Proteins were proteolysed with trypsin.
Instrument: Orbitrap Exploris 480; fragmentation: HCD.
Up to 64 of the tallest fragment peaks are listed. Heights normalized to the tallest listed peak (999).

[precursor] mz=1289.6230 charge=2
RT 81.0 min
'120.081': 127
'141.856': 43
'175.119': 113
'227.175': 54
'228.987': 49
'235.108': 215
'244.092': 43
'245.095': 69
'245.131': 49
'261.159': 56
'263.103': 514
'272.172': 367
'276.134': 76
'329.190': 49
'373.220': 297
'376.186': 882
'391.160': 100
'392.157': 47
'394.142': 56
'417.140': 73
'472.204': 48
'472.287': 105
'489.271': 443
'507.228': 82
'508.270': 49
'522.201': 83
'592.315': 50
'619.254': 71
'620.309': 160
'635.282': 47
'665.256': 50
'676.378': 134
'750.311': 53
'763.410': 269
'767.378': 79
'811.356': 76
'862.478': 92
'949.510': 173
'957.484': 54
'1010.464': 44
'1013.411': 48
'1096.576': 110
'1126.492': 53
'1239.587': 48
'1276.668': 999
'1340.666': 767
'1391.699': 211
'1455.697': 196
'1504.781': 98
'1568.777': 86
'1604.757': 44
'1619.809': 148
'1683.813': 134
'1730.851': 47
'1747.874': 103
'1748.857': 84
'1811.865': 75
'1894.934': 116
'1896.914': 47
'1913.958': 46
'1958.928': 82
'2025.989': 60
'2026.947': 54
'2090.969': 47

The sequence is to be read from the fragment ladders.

The uncharged mass of the precursor at m/z 1289.6230 (2+) is 2577.231 Da.

With water plus a proton (19.018) as the starting point, the y ladder from the C-terminus reads:
y1 175.119: +156.101 = R
y2 272.172: +97.053 = P
y3 373.220: +101.048 = T
y4 472.287: +99.067 = V
y6 676.378: +204.091 = a gap that fits F + G (order open)
y7 763.410: +87.032 = S
y8 862.478: +99.068 = V
y9 949.510: +87.032 = S
y10 1096.576: +147.066 = F
y12 1340.666: +244.090 = a gap that fits M(+15.99) + P (order open)
y13 1455.697: +115.031 = D
y14 1568.777: +113.080 = L/I
y15 1683.813: +115.036 = D
y16 1811.865: +128.052 = Q
y17 1958.928: +147.063 = F
Final y -> MH+: 619.31 = residues left unassigned

Starting from a proton (1.007), the b series reads from the N-terminus:
b2 263.103: +262.096 = a gap that fits D + F, or M + M (order open)
b3 376.186: +113.083 = L/I
b4 489.271: +113.085 = L/I
b5 620.309: +131.038 = M
b6 767.378: +147.069 = F
b8 1010.464: +243.086 = a gap that fits D + Q, or E + N, or G + W (order open)

Reading, N- to C-terminus: [262.096 Da]LLMFQDLD[244.090 Da]FSVS[204.091 Da]VTPR (unresolved stretches are given as masses). I and L are not distinguished.

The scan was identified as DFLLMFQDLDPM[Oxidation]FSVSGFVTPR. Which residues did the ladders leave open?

The gap of 262.096 is DF, calculated 262.095.
The gap of 244.090 is PM[Oxidation], calculated 244.088.
The gap of 204.091 is GF, calculated 204.090.
Total: 2577.228 Da calculated, 2577.231 Da from the precursor.

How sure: 99%
Peaks accounted for: y1 at 175.119, y2 at 272.172, y3 at 373.220, y4 at 472.287, y6 at 676.378, y7 at 763.410, y8 at 862.478, y9 at 949.510, y10 at 1096.576, y12 at 1340.666, y13 at 1455.697, y14 at 1568.777, y15 at 1683.813, y16 at 1811.865, y17 at 1958.928, b2 at 263.103, b3 at 376.186, b4 at 489.271, b5 at 620.309, b6 at 767.378, b8 at 1010.464, y12-CH4SO at 1276.668, y13-CH4SO at 1391.699, y14-CH4SO at 1504.781, y15-CH4SO at 1619.809, y16-CH4SO at 1747.874, y17-CH4SO at 1894.934, b2-H2O at 245.095, a2 at 235.108, a5 at 592.315, internal LL at 227.175, internal QD at 244.092, internal LM at 245.131, internal FL at 261.159, internal FQ at 276.134, internal FQD at 391.160, internal QDLD at 472.204, internal MFQD at 522.201, imm(F) at 120.081